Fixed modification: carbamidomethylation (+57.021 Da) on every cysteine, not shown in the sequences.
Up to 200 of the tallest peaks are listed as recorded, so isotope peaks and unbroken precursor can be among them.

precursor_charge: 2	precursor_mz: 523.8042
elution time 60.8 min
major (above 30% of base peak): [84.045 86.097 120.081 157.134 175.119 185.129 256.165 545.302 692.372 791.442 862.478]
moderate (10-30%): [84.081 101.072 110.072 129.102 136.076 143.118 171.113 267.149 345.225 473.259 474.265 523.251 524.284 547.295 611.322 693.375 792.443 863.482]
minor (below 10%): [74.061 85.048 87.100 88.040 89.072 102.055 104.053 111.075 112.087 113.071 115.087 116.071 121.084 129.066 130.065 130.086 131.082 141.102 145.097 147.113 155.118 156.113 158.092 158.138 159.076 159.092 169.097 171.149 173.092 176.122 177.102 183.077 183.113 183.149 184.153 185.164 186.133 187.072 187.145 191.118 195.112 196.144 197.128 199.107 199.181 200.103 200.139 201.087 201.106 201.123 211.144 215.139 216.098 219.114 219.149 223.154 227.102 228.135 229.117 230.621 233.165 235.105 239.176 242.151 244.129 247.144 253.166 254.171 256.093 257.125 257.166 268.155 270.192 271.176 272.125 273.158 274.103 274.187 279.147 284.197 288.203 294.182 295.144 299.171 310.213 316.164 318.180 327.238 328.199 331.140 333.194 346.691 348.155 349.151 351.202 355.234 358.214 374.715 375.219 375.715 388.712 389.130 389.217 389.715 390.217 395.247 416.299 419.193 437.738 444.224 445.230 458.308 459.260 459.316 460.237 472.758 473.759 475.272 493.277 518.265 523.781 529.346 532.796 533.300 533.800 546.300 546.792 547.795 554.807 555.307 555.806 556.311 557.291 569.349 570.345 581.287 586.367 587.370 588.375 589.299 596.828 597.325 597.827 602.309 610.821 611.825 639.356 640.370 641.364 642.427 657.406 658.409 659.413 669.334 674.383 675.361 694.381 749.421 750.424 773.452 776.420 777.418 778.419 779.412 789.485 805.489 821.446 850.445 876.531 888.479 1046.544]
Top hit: ALAVFAEAVR
Assignment confidence: confident
Calculated mass: 1045.5920 Da | Precursor error: +1.7 ppm | Intensity explained: 61% | Protein's organism: Myxococcus xanthus | Observed mass: 1045.594 Da | Residues whose order the peaks leave open: A1-L2
Fragment annotation: immonium L/I 86.097; b2 185.129; a2 157.134; immonium F 120.081; y6 692.372; b3 256.165; y8 862.478; y1 175.119; y5 545.302; y7 791.442; immonium E-H2O 84.045; AV-CO internal 143.118; y6 iso1 693.375; y8 iso1 863.482; y4 474.265; y3 345.225; y7 iso1 792.443; AV internal 171.113; a4 327.238; AVFA internal 389.217; AE-CO internal 173.092; immonium F iso1 121.084; FA internal 219.114; b2 iso1 186.133; AVF internal 318.180; y1-NH3 158.092; immonium L/I iso1 87.100; a2 iso1 158.138; VF-CO internal 219.149; immonium E 102.055; b4 355.234; y3-NH3 328.199; y2 274.187; FA-CO internal 191.118; immonium E-H2O iso1 85.048; y1 iso1 176.122; VF internal 247.144; AEA internal 272.125; immonium R-NH3 112.087; FAEA internal 419.193; LAV internal 284.197; FAE internal 348.155; AE internal 201.087; y6++ 346.691; y4 iso1 475.272; y5++ 273.158; y6 iso2 694.381; AE-H2O internal 183.077; AVFA internal iso1 390.217
Another precursor seems to contribute: LRPSANHPAFQPLAQGLLR, 4+, precursor 522.30. Ions: b2 270.192; y2 288.203; y4 458.308; y5 586.367; b6 639.356; y6 657.406; b7 776.420

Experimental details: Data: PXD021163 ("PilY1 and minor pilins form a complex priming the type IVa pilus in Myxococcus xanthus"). The sample material stems from Myxococcus xanthus DK 1622. Sample conditions: strain: DK1622 derivative. Proteins were digested with trypsin. These spectra were measured on Q Exactive.